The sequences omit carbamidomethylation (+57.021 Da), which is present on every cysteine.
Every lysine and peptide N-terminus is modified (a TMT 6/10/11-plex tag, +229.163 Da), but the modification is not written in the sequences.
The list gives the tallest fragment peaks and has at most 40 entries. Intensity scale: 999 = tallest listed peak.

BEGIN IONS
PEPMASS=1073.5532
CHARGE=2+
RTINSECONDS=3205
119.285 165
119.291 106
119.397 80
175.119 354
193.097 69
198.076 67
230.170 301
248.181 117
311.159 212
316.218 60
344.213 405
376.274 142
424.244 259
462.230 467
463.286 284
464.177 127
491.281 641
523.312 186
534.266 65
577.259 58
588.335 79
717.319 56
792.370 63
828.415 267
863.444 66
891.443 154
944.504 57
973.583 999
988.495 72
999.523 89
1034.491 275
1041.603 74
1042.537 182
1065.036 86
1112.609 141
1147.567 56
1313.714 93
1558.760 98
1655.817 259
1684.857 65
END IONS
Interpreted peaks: 175.119 (y1 +R), 462.230 (y4 +TGE), 577.259 (y5 +D), 1034.491 (y10), 1147.567 (y11 +L), 1558.760 (y15), 1655.817 (y16 +P), 828.415 (y16++), 344.213 (b1 +N), 491.281 (b2 +F), 588.335 (b3 +P), 999.523 (b7), 1112.609 (b8 +L), 1684.857 (b14), 316.218 (a1), 463.286 (a2), 1065.036 (p-NH3++), 230.170 (cleaved tag)
Rank 1: NFPPGWALPGGFVDTGER
Probability correct: 0.90
Elemental formula: C97[13C]4H145N24[15N]O27
Monoisotopic mass: 2145.0846 Da
Mass error: +3.4 ppm
Backbone bonds with an ion: 8 of 17
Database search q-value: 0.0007
Observed mass: 2145.092 Da
Stretches of unproven order: P4-A7, P9-V13, T15-E17

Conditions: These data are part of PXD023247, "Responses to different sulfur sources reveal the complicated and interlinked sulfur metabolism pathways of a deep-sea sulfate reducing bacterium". Biological source: Oceanidesulfovibrio marinus. Experimental condition: run type: fraction series; strain: CS1; material: cells. The proteins had been digested by trypsin. Recorded with HCD fragmentation (instrument: Q Exactive Plus).